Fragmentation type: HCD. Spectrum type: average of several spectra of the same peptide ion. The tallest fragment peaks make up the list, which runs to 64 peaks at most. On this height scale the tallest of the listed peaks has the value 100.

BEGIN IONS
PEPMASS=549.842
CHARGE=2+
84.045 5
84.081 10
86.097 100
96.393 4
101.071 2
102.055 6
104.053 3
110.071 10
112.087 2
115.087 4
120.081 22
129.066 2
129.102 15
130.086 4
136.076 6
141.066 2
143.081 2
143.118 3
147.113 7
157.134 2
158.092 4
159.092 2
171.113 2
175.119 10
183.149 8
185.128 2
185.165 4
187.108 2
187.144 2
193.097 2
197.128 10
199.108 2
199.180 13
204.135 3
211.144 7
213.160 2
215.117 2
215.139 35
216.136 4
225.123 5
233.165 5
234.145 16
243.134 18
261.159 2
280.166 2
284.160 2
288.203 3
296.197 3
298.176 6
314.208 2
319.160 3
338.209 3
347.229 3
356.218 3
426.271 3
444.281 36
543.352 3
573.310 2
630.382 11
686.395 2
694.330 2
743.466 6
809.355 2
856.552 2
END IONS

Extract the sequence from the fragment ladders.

The precursor ion (m/z 549.842, charge 2+) has a neutral mass of 1097.669 Da.

Starting from water plus a proton (19.018), the y series reads from the C-terminus:
y1 147.113: +128.095 = K
y2 234.145: +87.032 = S
y3 347.229: +113.084 = L/I
y4 444.281: +97.052 = P
y5 543.352: +99.071 = V
y6 630.382: +87.030 = S
y7 743.466: +113.084 = L/I
y8 856.552: +113.086 = L/I
Subtract the last y ion from the whole peptide (MH+): 242.12 = maybe E + L/I, or K + N; order not shown

b series, N-terminal residue first, counted from a proton (1.007):
b2 243.134: +242.127 = maybe E + L/I, or K + N; order not shown
b3 356.218: +113.084 = L/I

From these steps alone: <242.127>LLSVPLSK. Each L may be isoleucine.

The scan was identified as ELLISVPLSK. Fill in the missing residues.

242.127: EL, 242.127 by calculation
Whole peptide: calculated 1097.670 Da, measured 1097.669.

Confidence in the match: 99%
Fragment annotation: 86.097 (immonium L/I), 444.281 (y4), 215.139 (a2), 243.134 (b2), 234.145 (y2), 129.102 (y1-H2O), 630.382 (y6), 197.128 (internal VP), 84.081 (immonium K-NH3), 183.149 (internal PL-CO), 147.113 (y1), 211.144 (internal PL), 298.176 (internal PLS), 102.055 (a1), 743.466 (y7), 84.045 (immonium E-H2O), 225.123 (b2-H2O), 216.136 (y2-H2O), 130.086 (y1-NH3), 426.271 (y4-H2O), 296.197 (internal LIS-H2O), 543.352 (y5), 356.218 (b3), 347.229 (y3), 338.209 (b3-H2O), 856.552 (y8), 187.108 (internal SV), 314.208 (internal LIS), 280.166 (internal PLS-H2O), 284.160 (internal SVP)